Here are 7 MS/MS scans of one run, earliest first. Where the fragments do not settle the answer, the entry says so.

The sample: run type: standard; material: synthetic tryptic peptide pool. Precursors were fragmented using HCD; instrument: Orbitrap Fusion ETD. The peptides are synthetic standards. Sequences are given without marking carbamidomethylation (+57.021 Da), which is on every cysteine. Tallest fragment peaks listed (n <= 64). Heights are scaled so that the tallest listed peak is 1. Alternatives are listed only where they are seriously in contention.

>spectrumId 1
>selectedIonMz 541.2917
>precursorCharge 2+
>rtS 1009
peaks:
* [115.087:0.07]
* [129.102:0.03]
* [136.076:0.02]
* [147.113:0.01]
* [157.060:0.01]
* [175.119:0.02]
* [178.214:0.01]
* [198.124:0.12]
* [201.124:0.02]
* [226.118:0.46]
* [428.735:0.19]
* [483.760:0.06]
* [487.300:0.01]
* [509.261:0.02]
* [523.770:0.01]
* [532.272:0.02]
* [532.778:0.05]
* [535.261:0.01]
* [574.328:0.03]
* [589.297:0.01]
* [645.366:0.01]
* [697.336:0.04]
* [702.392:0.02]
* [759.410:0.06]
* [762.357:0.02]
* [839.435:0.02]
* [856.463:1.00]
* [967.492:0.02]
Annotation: y1 +R 175.119, y4 +ALQ 487.300, y5 +S 574.328, y6 +A 645.366, y7 +G 702.392, y8 +G 759.410, y9 +P 856.463, y9^2+ 428.735, b2 +PQ 226.118, y9-NH3 839.435, y10-NH3 967.492, y10-H2O^2+ 483.760, a2 198.124, precursor-NH3^2+ 532.778
Leading candidate: PQPGGASALQR
Reliability: 0.99
Chemical formula: C45H76N16O15; Theoretical neutral mass: 1080.5676 Da; Precursor mass error: +1.1 ppm; Precursor neutral mass: 1080.569 Da

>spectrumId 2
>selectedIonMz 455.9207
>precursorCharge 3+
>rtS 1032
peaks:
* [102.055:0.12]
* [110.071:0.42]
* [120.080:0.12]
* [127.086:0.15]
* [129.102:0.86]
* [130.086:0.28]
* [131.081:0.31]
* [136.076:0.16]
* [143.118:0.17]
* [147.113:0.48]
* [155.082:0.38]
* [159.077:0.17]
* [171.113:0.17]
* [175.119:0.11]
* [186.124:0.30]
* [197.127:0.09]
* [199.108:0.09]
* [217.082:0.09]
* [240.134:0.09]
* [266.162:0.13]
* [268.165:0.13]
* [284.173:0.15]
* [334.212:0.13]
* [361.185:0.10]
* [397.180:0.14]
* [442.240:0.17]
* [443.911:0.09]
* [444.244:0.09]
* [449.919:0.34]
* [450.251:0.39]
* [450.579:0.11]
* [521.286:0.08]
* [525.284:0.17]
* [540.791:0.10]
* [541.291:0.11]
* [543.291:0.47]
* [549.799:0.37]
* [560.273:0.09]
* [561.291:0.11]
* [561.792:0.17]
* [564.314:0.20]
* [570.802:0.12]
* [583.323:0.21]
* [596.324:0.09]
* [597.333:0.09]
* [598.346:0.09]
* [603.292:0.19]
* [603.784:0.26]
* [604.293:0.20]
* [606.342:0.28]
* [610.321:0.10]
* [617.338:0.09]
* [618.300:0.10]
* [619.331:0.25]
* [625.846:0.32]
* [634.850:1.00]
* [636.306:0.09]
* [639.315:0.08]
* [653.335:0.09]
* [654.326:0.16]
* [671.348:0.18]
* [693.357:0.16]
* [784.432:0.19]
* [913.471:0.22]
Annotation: y1 +K 147.113, y2 +H 284.173, y4 +GT 442.240, y5 +T 543.291, y6 +Q 671.348, y7 +L 784.432, y8 +E 913.471, y9^2+ +K 521.286, y10^2+ +G 549.799, y11^2+ +L 606.342, y12^2+ +G 634.850, b2 +PG 155.082, b3 +L 268.165, b12^2+ 610.321, y1-H2O 129.102, y1-NH3 130.086, y2-H2O 266.162, y5-H2O 525.284, y6-H2O 653.335, y6-NH3 654.326, y10-H2O^2+ 540.791, y10-NH3^2+ 541.291, y11-H2O^2+ 597.333, y12-H2O^2+ 625.846, b6-H2O 564.314, a2 127.086, precursor-H2O^3+ 449.919, precursor-NH3^3+ 450.251, int. TG-CO 131.081, int. GL-CO 143.118, int. TG 159.077, int. GL 171.113, int. GK 186.124, int. TGTH 397.180, imm(E) 102.055, imm(H) 110.071, precursor-NH3^3+ isotope 450.579
Leading candidate: PGLGKELQTGTHK
Reliability: 0.99
Chemical formula: C59H100N18O19; Theoretical neutral mass: 1364.7412 Da; Precursor mass error: -0.7 ppm; Precursor neutral mass: 1364.740 Da

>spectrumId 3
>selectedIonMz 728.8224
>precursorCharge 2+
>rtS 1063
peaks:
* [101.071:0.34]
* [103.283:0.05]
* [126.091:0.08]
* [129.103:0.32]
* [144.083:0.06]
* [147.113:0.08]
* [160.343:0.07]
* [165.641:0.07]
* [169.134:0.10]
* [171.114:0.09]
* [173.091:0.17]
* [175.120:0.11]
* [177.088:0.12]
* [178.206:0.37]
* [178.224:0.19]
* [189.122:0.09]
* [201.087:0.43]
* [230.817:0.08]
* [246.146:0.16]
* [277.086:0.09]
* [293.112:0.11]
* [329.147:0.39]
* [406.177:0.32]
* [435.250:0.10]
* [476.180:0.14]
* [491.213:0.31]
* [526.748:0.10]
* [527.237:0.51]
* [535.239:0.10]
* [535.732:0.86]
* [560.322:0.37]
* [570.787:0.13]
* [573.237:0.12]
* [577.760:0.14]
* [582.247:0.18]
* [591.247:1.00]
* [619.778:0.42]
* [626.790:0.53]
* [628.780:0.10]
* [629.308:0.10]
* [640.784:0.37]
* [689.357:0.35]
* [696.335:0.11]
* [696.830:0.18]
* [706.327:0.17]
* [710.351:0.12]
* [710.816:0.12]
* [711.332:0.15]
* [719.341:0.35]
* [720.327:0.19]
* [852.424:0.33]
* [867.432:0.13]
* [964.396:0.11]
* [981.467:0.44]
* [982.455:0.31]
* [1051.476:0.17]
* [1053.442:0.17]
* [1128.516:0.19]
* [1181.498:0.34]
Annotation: y2 +AS 177.088, y5 +RQV 560.322, y6 +E 689.357, y7 +Y 852.424, y8 +E 981.467, y9 +M[Oxidation] 1128.516, y10^2+ +Q 628.780, b2 +AE 201.087, b3 +Q 329.147, b4 +M[Oxidation] 476.180, b8 1053.442, b9 +Q 1181.498, b9^2+ 591.247, b10^2+ +V 640.784, y10-H2O^2+ 619.778, b9-H2O^2+ 582.247, a2 173.091, precursor-CH4SO^2+ 696.830, precursor-NH3^2+ 720.327, int. VA 171.114, int. M[Oxidation]E 277.086, int. EY 293.112, imm(Q) 101.071, y8 isotope 982.455
Leading candidate: AEQM[Oxidation]EYERQVAS
Reliability: 0.99
Chemical formula: C59H93N17O24S; Theoretical neutral mass: 1455.6300 Da; Precursor mass error: +0.2 ppm; Precursor neutral mass: 1455.630 Da

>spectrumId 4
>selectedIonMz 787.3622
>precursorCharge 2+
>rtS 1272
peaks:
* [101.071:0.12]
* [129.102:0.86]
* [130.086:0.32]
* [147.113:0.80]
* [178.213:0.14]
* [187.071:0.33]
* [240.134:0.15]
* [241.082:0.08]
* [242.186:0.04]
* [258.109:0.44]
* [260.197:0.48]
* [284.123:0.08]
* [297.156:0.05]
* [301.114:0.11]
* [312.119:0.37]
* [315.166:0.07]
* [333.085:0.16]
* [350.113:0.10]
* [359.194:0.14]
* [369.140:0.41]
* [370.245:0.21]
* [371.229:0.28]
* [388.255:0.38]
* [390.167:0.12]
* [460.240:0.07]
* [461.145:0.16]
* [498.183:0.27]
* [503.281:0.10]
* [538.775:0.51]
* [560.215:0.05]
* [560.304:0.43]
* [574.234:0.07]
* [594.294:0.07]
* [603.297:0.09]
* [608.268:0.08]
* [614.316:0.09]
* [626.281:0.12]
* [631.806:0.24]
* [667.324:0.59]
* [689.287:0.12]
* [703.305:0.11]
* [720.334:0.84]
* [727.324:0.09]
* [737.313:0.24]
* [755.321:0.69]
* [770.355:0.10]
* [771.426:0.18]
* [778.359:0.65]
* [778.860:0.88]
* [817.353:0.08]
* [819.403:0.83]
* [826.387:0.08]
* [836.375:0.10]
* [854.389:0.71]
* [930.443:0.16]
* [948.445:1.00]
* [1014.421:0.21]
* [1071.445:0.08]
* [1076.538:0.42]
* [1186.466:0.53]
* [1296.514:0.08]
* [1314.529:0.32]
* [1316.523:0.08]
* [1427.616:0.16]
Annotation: y1 +K 147.113, y2 +I 260.197, y3 +Q 388.255, y4 +D 503.281, y5 +G 560.304, y6 +C 720.334, y7 +V 819.403, y8 +E 948.445, y9 +K 1076.538, y9^2+ 538.775, y10^2+ +E 603.297, y11^2+ +G 631.806, y12^2+ +A 667.324, b2 +EE[Dehydrated] 241.082, b3 +A 312.119, b4 +G 369.140, b5 +E 498.183, b6 +K 626.281, b7 +E 755.321, b8 +V 854.389, b9 +C 1014.421, b10 +G 1071.445, b11 +D 1186.466, b12 +Q 1314.529, b13 +I 1427.616, y1-H2O 129.102, y1-NH3 130.086, y2-H2O 242.186, y3-H2O 370.245, y3-NH3 371.229, y6-NH3 703.305, y8-H2O 930.443, y10-H2O^2+ 594.294, b6-H2O 608.268, b7-H2O 737.313, b8-H2O 836.375, b12-H2O 1296.514, a3 284.123, a7 727.324, a8 826.387, precursor-H2O^2+ 778.359, int. GE 187.071, int. AGE 258.109, int. GEK-H2O 297.156, int. GDQ 301.114, int. GEK 315.166, int. CGD 333.085, int. CGDQ 461.145, imm(Q) 101.071, precursor-H2O^2+ isotope 778.860
Leading candidate: EE[Dehydrated]AGEKEVCGDQIK
Reliability: 0.45
Also possible: E[Dehydrated]EAGEKEVCGDQIK (0.45)
Precursor neutral mass: 1572.710 Da

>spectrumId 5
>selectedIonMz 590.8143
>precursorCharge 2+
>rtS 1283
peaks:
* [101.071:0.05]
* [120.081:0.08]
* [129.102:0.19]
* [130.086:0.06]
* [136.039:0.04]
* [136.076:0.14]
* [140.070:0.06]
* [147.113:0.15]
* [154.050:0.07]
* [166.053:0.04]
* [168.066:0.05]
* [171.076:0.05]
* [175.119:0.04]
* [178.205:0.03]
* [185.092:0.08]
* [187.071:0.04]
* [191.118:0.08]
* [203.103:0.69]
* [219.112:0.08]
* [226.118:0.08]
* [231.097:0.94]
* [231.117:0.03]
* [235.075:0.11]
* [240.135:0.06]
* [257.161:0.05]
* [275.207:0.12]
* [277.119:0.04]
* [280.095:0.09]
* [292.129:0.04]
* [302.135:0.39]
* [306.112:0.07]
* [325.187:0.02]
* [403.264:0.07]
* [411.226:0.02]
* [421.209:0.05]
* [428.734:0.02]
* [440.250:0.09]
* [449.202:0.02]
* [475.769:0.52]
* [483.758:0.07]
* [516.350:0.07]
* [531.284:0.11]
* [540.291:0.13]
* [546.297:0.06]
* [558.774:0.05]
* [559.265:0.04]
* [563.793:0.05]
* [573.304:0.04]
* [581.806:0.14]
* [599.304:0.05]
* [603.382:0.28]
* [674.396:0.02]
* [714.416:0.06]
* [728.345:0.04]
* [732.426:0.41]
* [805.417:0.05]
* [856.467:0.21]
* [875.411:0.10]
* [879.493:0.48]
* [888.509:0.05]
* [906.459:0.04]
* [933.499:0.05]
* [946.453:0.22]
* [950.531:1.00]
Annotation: y1 +K 147.113, y2 +K 275.207, y3 +Q 403.264, y4 +L 516.350, y5 +S 603.382, y6 +E 732.426, y7 +F 879.493, y7^2+ 440.250, y8 +A 950.531, y8^2+ 475.769, y9^2+ +E 540.291, b2 +TE 231.097, b3 +A 302.135, b4 +F 449.202, y1-H2O 129.102, y1-NH3 130.086, y6-H2O 714.416, y8-NH3 933.499, y9-H2O^2+ 531.284, a2 203.103, a4 421.209, precursor-H2O^2+ 581.806, int. AF-CO 191.118, int. AF 219.112, int. QK 257.161, int. FE 277.119, imm(Q) 101.071, imm(F) 120.081
Leading candidate: TEAFESLQKK
Reliability: 0.99
Chemical formula: C52H85N13O18; Theoretical neutral mass: 1179.6136 Da; Precursor mass error: +0.4 ppm; Precursor neutral mass: 1179.614 Da

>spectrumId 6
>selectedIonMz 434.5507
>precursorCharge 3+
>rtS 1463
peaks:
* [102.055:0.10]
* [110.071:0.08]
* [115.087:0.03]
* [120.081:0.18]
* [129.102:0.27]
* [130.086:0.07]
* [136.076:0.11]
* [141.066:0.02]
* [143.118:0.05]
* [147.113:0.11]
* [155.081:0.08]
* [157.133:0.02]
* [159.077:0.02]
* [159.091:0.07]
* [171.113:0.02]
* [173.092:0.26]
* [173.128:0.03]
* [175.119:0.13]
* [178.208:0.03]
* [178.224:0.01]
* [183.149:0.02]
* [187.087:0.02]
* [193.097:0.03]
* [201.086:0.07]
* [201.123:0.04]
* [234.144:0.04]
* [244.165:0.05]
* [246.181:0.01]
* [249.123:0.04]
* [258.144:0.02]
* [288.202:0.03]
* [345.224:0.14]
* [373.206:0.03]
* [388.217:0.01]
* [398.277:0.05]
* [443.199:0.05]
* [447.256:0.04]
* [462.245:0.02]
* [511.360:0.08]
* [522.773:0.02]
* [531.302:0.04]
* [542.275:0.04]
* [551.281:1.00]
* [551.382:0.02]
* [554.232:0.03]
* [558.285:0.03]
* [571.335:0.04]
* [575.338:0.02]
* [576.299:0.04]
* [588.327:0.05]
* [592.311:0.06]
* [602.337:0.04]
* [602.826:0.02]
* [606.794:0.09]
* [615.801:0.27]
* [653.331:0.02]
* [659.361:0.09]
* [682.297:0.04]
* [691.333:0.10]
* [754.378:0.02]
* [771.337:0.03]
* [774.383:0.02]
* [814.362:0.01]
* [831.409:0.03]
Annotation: y1 +R 175.119, y2 +L 288.202, y3 +G 345.224, y4 +W 531.302, y5 +G 588.327, y6 +A 659.361, y7 +D 774.383, y8 +G 831.409, y10^2+ +GR 522.773, y11^2+ +G 551.281, y12^2+ +E 615.801, b2 +AE 201.086, b9 771.337, y11-H2O^2+ 542.275, y12-H2O^2+ 606.794, a2 173.092, int. GL-CO 143.118, int. GL 171.113, imm(E) 102.055, imm(W) 159.091
Leading candidate: AEGGRGDAGWGLR
Reliability: 0.99
Chemical formula: C54H84N20O18; Theoretical neutral mass: 1300.6272 Da; Precursor mass error: +2.3 ppm; Precursor neutral mass: 1300.630 Da

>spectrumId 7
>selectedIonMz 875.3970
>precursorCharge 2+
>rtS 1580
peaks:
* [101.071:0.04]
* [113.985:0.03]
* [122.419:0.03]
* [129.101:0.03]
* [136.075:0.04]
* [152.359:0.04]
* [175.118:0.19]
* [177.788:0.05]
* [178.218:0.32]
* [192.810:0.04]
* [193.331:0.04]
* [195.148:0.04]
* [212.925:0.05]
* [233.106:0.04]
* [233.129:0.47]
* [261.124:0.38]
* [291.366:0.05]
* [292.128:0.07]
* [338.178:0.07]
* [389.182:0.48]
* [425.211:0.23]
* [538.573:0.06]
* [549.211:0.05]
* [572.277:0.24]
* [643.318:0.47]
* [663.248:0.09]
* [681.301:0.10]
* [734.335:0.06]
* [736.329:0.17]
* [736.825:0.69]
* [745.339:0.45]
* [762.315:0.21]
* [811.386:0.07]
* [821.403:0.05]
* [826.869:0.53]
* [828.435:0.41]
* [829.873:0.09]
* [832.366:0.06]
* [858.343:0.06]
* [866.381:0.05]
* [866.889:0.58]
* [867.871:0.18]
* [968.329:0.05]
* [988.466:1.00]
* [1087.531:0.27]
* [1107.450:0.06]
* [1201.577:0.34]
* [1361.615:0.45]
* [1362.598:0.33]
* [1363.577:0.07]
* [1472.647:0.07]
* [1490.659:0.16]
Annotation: y1 +R 175.118, y2 +Y 338.178, y3 +S 425.211, y4 +F 572.277, y5 +A 643.318, y7 +GK 828.435, y8 +C 988.466, y9 +V 1087.531, y10 +N 1201.577, y11 +C 1361.615, y11^2+ 681.301, y12^2+ +Q 745.339, y13^2+ +Y 826.869, b2 +PY 261.124, b3 +Q 389.182, b4 +C 549.211, b5 +N 663.248, b6 +V 762.315, b9 +CGK 1107.450, y12-NH3 1472.647, y12-H2O^2+ 736.329, y12-NH3^2+ 736.825, a2 233.129, a6 734.335, precursor-H2O^2+ 866.381, precursor-NH3^2+ 866.889, int. YQ 292.128, imm(Q) 101.071, imm(Y) 136.075, y11 isotope 1362.598
Leading candidate: PYQCNVCGKAFSYR
Reliability: 0.99
Chemical formula: C76H112N22O22S2; Theoretical neutral mass: 1748.7763 Da; Precursor mass error: +1.8 ppm; Precursor neutral mass: 1748.779 Da